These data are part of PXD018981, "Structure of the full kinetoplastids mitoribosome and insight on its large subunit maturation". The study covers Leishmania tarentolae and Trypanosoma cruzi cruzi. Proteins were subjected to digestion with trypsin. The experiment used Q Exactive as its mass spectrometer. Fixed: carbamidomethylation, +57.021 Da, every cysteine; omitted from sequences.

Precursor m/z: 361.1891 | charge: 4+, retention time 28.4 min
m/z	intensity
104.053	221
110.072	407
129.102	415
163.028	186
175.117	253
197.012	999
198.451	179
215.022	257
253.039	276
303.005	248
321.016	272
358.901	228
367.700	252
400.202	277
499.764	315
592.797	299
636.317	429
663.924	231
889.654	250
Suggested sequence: VASGEAKAEHMRR
Posterior probability: 90%
Modifications: none
Monoisotopic mass: 1440.7256 Da
Precursor error: +1.2 ppm
Explained intensity: 37%
Residues the ladder does not order: V1-A2, G4-E5, A6-K7, A8-R12
Peak assignments: [(175.12, "y1"), (400.20, "y6(2+)"), (499.76, "y8(2+)"), (592.80, "y10(2+)"), (636.32, "y11(2+)"), (104.05, "immonium M"), (110.07, "immonium H")]